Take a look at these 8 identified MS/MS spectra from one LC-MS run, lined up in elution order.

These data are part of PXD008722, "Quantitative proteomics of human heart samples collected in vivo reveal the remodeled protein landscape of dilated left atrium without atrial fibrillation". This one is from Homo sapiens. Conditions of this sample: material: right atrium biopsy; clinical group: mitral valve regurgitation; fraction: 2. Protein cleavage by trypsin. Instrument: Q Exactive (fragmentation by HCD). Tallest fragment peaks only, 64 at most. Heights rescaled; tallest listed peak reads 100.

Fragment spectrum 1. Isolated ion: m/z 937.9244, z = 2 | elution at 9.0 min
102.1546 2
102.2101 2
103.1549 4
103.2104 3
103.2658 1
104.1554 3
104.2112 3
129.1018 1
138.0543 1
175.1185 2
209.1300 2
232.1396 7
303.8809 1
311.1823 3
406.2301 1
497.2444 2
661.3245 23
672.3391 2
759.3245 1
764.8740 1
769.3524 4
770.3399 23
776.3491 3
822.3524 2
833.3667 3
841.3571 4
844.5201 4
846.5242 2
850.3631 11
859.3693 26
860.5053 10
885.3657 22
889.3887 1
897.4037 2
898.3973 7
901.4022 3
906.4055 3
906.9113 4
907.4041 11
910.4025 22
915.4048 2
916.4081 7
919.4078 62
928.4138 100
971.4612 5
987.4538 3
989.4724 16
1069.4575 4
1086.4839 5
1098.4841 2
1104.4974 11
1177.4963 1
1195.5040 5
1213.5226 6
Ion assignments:
ion	m/z
y1 +R	175.1185
y2 +G	232.1396
y7	661.3245
y8 +D	776.3491
y10 +GR	989.4724
y11 +D	1104.4974
b3 +GPR	311.1823
b5 +GE	497.2444
b8 +TGD	770.3399
b9 +D	885.3657
b11 +GR	1098.4841
b12 +D	1213.5226
b18 2+	850.3631
y8-NH3	759.3245
y10-H2O	971.4612
y11-H2O	1086.4839
b12-H2O	1195.5040
b18-H2O 2+	841.3571
p-H2O 2+	928.4138
Best hit: GPRGETGDDGRDGVGSEGR as its M+1 isotope
ID confidence: good
Calculated mass: 1872.8310 Da
Protein match: Collagen alpha-3(VI) chain (COL6A3, P12111)
Position in protein: 2288-2306
Order not shown by the fragments: G1-R3, G4-E5, T6-D8, G10-R11, G13-E17

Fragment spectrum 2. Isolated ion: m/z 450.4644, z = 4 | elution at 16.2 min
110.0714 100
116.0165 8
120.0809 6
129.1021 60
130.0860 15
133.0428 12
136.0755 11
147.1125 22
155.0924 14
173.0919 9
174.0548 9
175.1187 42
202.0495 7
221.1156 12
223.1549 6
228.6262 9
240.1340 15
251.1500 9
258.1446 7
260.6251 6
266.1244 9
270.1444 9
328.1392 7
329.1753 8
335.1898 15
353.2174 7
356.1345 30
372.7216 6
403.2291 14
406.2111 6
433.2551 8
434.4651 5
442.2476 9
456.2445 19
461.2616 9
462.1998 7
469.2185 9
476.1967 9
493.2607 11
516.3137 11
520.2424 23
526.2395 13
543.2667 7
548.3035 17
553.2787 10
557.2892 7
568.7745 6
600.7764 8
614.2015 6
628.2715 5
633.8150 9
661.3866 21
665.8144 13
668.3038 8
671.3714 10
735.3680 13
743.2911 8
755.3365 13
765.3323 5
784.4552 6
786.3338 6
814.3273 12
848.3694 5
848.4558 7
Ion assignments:
ion	m/z
y1 +K	147.1125
y4 +PM[Oxidation]E	520.2424
y4 2+	260.6251
y6 +SK	735.3680
y7 +L	848.4558
y8 2+ +H	493.2607
y8 3+	329.1753
y10 2+ +GA	557.2892
y12 2+ +GC[Carbamidomethyl]	665.8144
b2 +HW[Dioxidation]	356.1345
b3 +I	469.2185
b4 +G	526.2395
b6 +C[Carbamidomethyl]G	743.2911
b7 +A	814.3273
b8 2+ +H	476.1967
y1-H2O	129.1021
y1-NH3	130.0860
y2-H2O	258.1446
y4-CH4SO	456.2445
y4-CH4SO 2+	228.6262
y6-CH4SO	671.3714
y7-CH4SO	784.4552
y8-CH4SO 2+	461.2616
y12-CH4SO 2+	633.8150
a2	328.1392
a7	786.3338
p-CH4SO 4+	434.4651
int GAH	266.1244
imm H	110.0714
imm C(cam)	133.0428
Best hit: HW[Dioxidation]IGC[Carbamidomethyl]GAHLSKPM[Oxidation]EK
ID confidence: good
Competing matches: HW[Dioxidation]IGC[Carbamidomethyl]GAHLSKP[Oxidation]MEK [speculative]
Localization is not certain.
Calculated mass: 1797.8291 Da
Protein match: Small ribosomal subunit protein bS16m (MRPS16, Q9Y3D3)
Position in protein: 75-89
Order not shown by the fragments: H1-W2, S10-K11, P12-E14

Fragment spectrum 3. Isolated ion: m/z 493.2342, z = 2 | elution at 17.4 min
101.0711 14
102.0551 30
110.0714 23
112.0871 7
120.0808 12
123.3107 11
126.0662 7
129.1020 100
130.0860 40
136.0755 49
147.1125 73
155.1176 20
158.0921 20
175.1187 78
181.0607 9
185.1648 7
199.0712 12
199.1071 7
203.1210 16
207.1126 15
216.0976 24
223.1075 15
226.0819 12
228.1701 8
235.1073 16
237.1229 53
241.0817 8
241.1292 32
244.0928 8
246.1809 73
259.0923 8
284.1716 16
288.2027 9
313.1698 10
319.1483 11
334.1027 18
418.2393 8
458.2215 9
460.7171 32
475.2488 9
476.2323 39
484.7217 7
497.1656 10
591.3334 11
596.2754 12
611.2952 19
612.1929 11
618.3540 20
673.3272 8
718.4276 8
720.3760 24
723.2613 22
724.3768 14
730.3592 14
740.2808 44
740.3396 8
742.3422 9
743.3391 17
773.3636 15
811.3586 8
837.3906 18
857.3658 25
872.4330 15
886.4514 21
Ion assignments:
ion	m/z
y1 +K	147.1125
y2 +V	246.1809
y5 +W[Dioxidation]YD	742.3422
y6 +D	857.3658
b5	740.2808
y1-H2O	129.1020
y1-NH3	130.0860
y2-H2O	228.1701
b5-NH3	723.2613
p-NH3 2+	484.7217
int DW[Dioxidation]Y	497.1656
int DW[Dioxidation]YD	612.1929
imm Y	136.0755
Best hit: KDW[Dioxidation]YDVK
ID confidence: good
Calculated mass: 984.4553 Da
Protein match: Small ribosomal subunit protein eS1 (RPS3A, P61247)
Position in protein: 28-34
Order not shown by the fragments: W3-D5

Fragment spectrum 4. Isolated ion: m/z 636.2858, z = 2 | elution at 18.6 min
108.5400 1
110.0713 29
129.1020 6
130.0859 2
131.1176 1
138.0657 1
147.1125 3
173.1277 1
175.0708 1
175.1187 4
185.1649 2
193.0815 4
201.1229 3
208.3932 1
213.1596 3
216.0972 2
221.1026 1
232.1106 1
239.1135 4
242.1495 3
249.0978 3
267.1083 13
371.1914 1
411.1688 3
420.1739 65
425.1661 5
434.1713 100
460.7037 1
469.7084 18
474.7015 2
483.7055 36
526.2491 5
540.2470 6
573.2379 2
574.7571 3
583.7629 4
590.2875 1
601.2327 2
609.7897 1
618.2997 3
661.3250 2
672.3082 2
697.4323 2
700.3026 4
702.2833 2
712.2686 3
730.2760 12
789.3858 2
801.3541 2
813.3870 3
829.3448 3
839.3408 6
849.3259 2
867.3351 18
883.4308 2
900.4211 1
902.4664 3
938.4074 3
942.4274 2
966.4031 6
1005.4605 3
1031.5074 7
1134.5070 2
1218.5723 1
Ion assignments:
ion	m/z
y2 +SS	193.0815
y9	1005.4605
y10 +E	1134.5070
b2 +HE	267.1083
b6	730.2760
b7 +H	867.3351
b7 2+	434.1713
b8 +V	966.4031
b8 2+	483.7055
b9 2+ +I	540.2470
b10 2+ +S	583.7629
y2-H2O	175.0708
b2-H2O	249.0978
b6-H2O	712.2686
b7-H2O	849.3259
b7-H2O 2+	425.1661
b8-H2O 2+	474.7015
b10-H2O 2+	574.7571
a2	239.1135
a6	702.2833
a7	839.3408
a8	938.4074
int IS-CO	173.1277
int VI-CO	185.1649
int IS	201.1229
int VI	213.1596
imm H	110.0713
Best hit: HETW[Dioxidation]SGHVISS
ID confidence: good
Calculated mass: 1270.5578 Da
Protein match: Calcium-regulated heat-stable protein 1 (CARHSP1, Q9Y2V2)
Position in protein: 137-147
Order not shown by the fragments: T3-G6

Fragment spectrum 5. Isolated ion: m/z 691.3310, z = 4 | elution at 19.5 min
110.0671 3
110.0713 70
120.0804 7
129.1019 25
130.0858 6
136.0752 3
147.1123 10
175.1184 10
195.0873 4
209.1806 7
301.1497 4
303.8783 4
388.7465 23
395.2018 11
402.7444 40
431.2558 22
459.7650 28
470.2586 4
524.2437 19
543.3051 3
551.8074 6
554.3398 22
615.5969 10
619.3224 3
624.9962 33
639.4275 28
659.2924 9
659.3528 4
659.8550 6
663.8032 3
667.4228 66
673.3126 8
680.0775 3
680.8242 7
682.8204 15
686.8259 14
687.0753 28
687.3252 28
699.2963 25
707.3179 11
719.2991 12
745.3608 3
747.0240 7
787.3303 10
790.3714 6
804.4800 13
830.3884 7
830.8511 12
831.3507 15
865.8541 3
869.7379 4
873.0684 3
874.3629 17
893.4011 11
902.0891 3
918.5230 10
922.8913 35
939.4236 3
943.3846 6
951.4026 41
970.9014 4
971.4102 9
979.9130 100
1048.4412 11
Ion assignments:
ion	m/z
y1 +R	175.1184
y3 +YG	395.2018
y4 +Q[Deamidated]	524.2437
y12 2+	663.8032
y13 2+ +S	707.3179
y14 2+ +C[Carbamidomethyl]	787.3303
y15 2+ +S	830.8511
y16 2+ +S	874.3629
y17 2+ +P	922.8913
y17 3+	615.5969
y18 2+ +G	951.4026
y19 2+ +G	979.9130
y20 2+ +H	1048.4412
y20 3+	699.2963
b5	554.3398
b6 +L	667.4228
b7 +H	804.4800
b7 2+	402.7444
b8 2+ +G	431.2558
b9 +G	918.5230
b9 2+	459.7650
b11 2+ +PS	551.8074
b22 3+	747.0240
y16-NH3 2+	865.8541
y19-H2O 2+	970.9014
b2-NH3 2+	120.0804
b15-H2O 2+	745.3608
a6	639.4275
p-H2O 4+	686.8259
p-NH3 4+	687.0753
int HG	195.0873
imm H	110.0713
imm Y	136.0752
p-NH3 4+ iso1	687.3252
y15 2+ iso1	831.3507
Best hit: RVLGQLHGGPSSC[Carbamidomethyl]SATGTNRSDQ[Deamidated]YGR
ID confidence: good
Calculated mass: 2761.2950 Da
Protein match: Protease 1 (P15636)
Position in protein: 409-434
Order not shown by the fragments: R1-Q5, A15-D22, Y24-G25

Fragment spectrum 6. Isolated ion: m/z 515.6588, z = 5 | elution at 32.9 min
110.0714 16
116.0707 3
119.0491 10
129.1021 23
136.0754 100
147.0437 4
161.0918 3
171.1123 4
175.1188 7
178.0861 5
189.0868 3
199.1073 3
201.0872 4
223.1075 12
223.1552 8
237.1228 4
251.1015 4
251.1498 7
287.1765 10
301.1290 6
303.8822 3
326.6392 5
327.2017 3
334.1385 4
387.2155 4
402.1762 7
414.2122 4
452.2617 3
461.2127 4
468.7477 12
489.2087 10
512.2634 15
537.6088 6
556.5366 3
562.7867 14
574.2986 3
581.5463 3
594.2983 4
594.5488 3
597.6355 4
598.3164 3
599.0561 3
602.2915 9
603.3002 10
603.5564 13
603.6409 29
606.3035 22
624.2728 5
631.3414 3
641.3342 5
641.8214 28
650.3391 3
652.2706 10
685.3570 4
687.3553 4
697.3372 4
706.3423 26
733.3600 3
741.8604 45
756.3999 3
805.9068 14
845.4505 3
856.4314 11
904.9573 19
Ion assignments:
ion	m/z
y1 +R	175.1188
y4 2+ +LRE	287.1765
y6 2+ +AE	387.2155
y7 2+ +Y	468.7477
y8 2+ +S	512.2634
y9 2+ +T	562.7867
y10 2+ +S	606.3035
y11 2+ +A	641.8214
y12 2+ +E	706.3423
y13 2+ +A	741.8604
y14 2+ +K	805.9068
y14 3+	537.6088
y15 2+ +T	856.4314
y16 2+ +P	904.9573
y16 3+	603.6409
y17 3+ +I	641.3342
b2 +YS	251.1015
b5 +TYH	652.2706
b5 2+	326.6392
y5-NH3	685.3570
y6-NH3	756.3999
y12-H2O 2+	697.3372
b3-H2O	334.1385
a2	223.1075
a5	624.2728
int ST-CO	161.0918
int PT-CO	171.1123
int ST	189.0868
int PT	199.1073
int AE	201.0872
int HI-CO	223.1552
int HI	251.1498
int YH	301.1290
int PTK	327.2017
int TYH	402.1762
int YHI	414.2122
int STYH	489.2087
int PTKAEA	598.3164
imm H	110.0714
imm Y	136.0754
Best hit: YSTYHIPTKAEASTSYAELRER as its M+1 isotope
ID confidence: firm
Calculated mass: 2572.2558 Da
Protein match: Titin (TTN, Q8WZ42)
Position in protein: 33087-33108
Order not shown by the fragments: Y1-S2, T3-H5, A17-E18, L19-E21

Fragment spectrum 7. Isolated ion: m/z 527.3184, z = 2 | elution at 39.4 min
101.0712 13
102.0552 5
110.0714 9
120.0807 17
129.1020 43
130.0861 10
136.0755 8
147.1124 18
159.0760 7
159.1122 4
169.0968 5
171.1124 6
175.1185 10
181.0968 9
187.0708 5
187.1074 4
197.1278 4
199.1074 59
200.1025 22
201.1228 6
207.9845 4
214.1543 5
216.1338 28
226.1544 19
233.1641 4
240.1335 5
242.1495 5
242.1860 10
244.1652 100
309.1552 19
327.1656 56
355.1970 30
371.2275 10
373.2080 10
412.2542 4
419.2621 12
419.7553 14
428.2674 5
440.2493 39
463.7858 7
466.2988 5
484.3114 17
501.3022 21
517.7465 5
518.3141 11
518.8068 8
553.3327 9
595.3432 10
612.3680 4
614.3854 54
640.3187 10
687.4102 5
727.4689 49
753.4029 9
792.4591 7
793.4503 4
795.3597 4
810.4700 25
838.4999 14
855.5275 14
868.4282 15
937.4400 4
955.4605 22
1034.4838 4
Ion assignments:
ion	m/z
y1 +K	147.1124
y2 +P	244.1652
y3 +E	373.2080
y4 +K	501.3022
y5 +L	614.3854
y6 +I	727.4689
y7 +Q	855.5275
y7 2+	428.2674
y8 2+ +A	463.7858
b2 +[Formyl]-VA	199.1074
b3 +Q	327.1656
b4 +I	440.2493
b5 +L	553.3327
b7 +KE	810.4700
y1-H2O	129.1020
y1-NH3	130.0861
y2-H2O	226.1544
y3-H2O	355.1970
y4-H2O 2+	242.1495
y7-NH3	838.4999
y7-H2O 2+	419.2621
y7-NH3 2+	419.7553
b2-H2O	181.0968
b3-H2O	309.1552
b7-H2O	792.4591
b7-NH3	793.4503
a2	171.1124
a4	412.2542
p-H2O 2+	518.3141
p-NH3 2+	518.8068
int AQ	200.1025
int LK	242.1860
int LKE	371.2275
int ILKE	484.3114
imm Q	101.0712
imm E	102.0552
Best hit: [Formyl]-VAQILKEPK
ID confidence: good
Calculated mass: 1052.6230 Da
Protein match: ATP synthase peripheral stalk subunit OSCP, mitochondrial (ATP5PO, P48047)
Position in protein: 65-73
Order not shown by the fragments: none

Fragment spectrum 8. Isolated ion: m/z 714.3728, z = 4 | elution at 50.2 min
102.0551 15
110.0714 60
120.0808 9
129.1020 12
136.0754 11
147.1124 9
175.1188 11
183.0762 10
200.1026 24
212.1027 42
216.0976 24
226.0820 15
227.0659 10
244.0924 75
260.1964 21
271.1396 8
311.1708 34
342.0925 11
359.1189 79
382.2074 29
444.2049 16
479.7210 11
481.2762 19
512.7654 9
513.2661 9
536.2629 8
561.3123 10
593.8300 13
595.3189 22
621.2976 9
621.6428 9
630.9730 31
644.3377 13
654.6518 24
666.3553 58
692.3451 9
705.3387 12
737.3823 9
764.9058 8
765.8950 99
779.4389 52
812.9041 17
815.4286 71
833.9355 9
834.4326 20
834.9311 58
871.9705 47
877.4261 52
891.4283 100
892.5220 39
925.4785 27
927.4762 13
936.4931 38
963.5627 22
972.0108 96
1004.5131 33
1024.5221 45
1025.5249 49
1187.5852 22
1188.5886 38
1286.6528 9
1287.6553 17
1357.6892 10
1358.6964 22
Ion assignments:
ion	m/z
y1 +R	175.1188
y5	595.3189
y6 +A	666.3553
y7 +I	779.4389
y8 +L	892.5220
y9 +A	963.5627
y14 2+	764.9058
y17 2+ +PSH	925.4785
b4	561.3123
b7 +SQD	891.4283
b8 +I	1004.5131
b10 +PS	1188.5886
b14 2+	812.9041
b15 2+ +E	877.4261
b16 3+ +H	630.9730
b17 3+ +A	654.6518
b18 3+ +L	692.3451
int SQDI	444.2049
int PSHLAD	621.2976
imm E	102.0551
imm H	110.0714
imm Y	136.0754
Best hit: RLQYSQDIPSHLADEHALIASYVAR as its M+1 isotope
ID confidence: firm
Calculated mass: 2852.4569 Da
Protein match: Dystrobrevin beta (DTNB, O60941)
Position in protein: 360-384
Order not shown by the fragments: R1-Y4, S5-D7, P9-S10, L12-D14, S21-A24